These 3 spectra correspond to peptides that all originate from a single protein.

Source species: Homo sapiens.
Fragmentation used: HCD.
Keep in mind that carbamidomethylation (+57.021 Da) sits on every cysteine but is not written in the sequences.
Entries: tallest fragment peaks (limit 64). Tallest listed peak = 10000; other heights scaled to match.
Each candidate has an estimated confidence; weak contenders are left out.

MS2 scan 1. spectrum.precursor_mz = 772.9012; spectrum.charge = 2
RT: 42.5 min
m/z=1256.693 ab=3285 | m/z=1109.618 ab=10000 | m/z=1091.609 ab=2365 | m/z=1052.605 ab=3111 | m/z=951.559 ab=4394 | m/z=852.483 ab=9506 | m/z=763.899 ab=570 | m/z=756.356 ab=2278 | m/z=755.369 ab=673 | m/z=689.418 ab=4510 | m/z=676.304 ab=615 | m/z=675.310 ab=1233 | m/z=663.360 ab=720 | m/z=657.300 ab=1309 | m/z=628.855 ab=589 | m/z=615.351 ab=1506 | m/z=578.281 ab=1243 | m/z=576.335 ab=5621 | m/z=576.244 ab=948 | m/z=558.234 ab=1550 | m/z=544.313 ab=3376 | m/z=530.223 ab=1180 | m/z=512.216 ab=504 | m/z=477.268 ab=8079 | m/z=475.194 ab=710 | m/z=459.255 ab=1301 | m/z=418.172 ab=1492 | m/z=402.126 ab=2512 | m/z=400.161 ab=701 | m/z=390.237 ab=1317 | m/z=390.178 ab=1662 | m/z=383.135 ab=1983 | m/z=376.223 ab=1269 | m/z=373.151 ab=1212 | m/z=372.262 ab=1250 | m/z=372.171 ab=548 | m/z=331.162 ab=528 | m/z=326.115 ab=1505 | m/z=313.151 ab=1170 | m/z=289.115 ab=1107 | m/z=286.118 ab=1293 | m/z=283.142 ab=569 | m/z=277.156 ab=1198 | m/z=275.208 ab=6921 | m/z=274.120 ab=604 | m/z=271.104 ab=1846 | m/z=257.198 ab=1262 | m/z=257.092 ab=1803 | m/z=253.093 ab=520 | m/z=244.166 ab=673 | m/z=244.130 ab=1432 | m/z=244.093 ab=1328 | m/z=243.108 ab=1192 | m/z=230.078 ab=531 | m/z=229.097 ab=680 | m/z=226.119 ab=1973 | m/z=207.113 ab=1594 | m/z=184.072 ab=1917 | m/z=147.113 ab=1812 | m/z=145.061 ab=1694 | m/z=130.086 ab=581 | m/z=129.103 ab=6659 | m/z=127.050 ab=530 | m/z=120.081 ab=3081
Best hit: GSGSFGTVYLVSDKK
ID confidence: 0.99
Annotation: 120.081 = F immonium, 127.050 = b2-H2O+, 129.103 = y1-H2O+, 130.086 = y1-NH3+, 145.061 = b2+, 147.113 = y1+, 184.072 = b3-H2O+, 244.130 = internal DK, 257.198 = y2-H2O+, 271.104 = b4-H2O+, 275.208 = y2+, 277.156 = internal YL, 289.115 = b4+, 313.151 = internal SDK-H2O, 331.162 = internal SDK, 376.223 = internal VYL, 390.237 = y3+, 418.172 = b5-H2O+, 459.255 = y4-H2O+, 475.194 = b6-H2O+, 477.268 = y4+, 576.244 = b7-H2O+, 576.335 = y5+, 628.855 = y11++, 663.360 = y12-H2O++, 675.310 = b8-H2O+, 689.418 = y6+, 763.899 = precursor-H2O++, 852.483 = y7+, 951.559 = y8+, 1052.605 = y9+, 1091.609 = y10-H2O+, 1109.618 = y10+, 1256.693 = y11+

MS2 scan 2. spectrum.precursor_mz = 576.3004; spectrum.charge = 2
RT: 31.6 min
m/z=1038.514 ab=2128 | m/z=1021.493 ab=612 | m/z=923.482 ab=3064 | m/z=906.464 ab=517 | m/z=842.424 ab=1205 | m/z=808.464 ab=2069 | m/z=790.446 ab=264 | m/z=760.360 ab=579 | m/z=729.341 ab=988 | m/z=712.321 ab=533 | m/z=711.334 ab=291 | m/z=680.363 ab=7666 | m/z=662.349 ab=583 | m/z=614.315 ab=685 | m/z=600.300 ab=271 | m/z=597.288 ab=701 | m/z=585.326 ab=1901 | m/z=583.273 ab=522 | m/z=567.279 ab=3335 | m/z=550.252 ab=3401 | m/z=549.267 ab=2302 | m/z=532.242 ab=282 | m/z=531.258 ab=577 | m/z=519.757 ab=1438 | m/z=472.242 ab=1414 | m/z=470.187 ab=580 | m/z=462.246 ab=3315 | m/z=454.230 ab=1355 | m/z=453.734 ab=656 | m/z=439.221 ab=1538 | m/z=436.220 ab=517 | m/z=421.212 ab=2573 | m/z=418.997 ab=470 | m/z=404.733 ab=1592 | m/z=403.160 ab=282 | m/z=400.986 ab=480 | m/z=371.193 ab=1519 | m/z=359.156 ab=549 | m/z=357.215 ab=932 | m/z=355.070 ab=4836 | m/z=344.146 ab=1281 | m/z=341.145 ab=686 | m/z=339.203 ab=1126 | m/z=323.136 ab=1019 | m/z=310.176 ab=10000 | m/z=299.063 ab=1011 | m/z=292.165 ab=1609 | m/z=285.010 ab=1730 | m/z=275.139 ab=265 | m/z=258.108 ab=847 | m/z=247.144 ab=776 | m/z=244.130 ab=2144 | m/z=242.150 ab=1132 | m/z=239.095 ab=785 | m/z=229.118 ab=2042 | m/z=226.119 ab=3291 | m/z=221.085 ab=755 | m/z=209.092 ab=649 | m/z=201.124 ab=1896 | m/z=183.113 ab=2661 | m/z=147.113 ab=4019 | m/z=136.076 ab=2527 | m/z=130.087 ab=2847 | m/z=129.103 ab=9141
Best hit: LDDKIQEYK
ID confidence: 0.99
Annotation: 129.103 = y1-H2O+, 130.087 = y1-NH3+, 136.076 = Y immonium, 147.113 = y1+, 201.124 = a2+, 229.118 = b2+, 242.150 = internal IQ, 244.130 = internal DK, 258.108 = internal QE, 275.139 = y4-H2O++, 292.165 = y2-H2O+, 310.176 = y2+, 344.146 = b3+, 357.215 = internal DKI, 359.156 = internal DDK, 371.193 = internal IQE, 404.733 = y6++, 421.212 = y3-H2O+, 439.221 = y3+, 453.734 = y7-NH3++, 454.230 = b4-H2O+, 462.246 = y7++, 472.242 = b4+, 519.757 = y8++, 549.267 = y4-H2O+, 550.252 = y4-NH3+, 567.279 = y4+, 585.326 = b5+, 662.349 = y5-H2O+, 680.363 = y5+, 790.446 = y6-H2O+, 808.464 = y6+, 842.424 = b7+, 906.464 = y7-NH3+, 923.482 = y7+, 1021.493 = y8-NH3+, 1038.514 = y8+

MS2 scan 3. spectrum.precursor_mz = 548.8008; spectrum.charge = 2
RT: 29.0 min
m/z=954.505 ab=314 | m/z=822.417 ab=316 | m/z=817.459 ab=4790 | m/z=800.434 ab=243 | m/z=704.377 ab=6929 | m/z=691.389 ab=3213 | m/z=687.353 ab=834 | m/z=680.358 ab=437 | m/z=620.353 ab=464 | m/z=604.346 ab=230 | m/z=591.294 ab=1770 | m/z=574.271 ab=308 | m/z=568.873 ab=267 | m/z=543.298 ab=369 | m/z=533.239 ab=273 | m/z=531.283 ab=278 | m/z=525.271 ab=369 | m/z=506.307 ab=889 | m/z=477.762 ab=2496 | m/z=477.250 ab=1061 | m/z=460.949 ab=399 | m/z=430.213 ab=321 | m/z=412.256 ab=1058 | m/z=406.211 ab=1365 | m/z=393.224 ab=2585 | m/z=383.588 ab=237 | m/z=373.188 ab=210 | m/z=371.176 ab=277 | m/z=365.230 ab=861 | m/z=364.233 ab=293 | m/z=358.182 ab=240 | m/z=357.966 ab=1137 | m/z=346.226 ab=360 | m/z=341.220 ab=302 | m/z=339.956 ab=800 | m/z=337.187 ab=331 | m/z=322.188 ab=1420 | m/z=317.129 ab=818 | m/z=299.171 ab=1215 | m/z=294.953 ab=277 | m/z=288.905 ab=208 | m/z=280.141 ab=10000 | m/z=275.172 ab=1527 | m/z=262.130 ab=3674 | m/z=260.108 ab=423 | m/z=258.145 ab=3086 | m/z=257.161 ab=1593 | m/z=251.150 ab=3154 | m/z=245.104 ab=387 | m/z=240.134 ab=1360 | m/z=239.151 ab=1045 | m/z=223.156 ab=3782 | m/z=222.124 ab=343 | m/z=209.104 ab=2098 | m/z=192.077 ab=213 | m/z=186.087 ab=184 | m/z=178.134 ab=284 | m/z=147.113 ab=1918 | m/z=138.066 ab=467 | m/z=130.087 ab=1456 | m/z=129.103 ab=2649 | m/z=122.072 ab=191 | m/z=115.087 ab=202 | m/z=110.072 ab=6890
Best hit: AAHIINAMQK
ID confidence: 0.99
Annotation: 110.072 = H immonium, 115.087 = a2+, 129.103 = y1-H2O+, 130.087 = y1-NH3+, 147.113 = y1+, 186.087 = internal NA, 209.104 = internal AH, 223.156 = internal HI-CO, 251.150 = internal HI, 257.161 = y2-H2O+, 258.145 = y2-NH3+, 260.108 = internal MQ, 262.130 = b3-H2O+, 275.172 = y2+, 280.141 = b3+, 299.171 = internal INA, 317.129 = internal NAM, 322.188 = internal AHI, 341.220 = internal IIN, 364.233 = internal HII, 365.230 = a4+, 393.224 = b4+, 406.211 = y3+, 412.256 = internal IINA, 430.213 = internal INAM, 477.250 = y4+, 477.762 = y8++, 506.307 = b5+, 574.271 = y5-NH3+, 591.294 = y5+, 620.353 = b6+, 687.353 = y6-NH3+, 691.389 = b7+, 704.377 = y6+, 800.434 = y7-NH3+, 817.459 = y7+

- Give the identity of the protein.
  Serine/threonine-protein kinase Nek11 (NEK11, Q8NG66).

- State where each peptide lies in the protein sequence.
  GSGSFGTVYLVSDKK (36-50), LDDKIQEYK (116-124), AAHIINAMQK (314-323).

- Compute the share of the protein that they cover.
  They cover 34 of 645 residues (5%).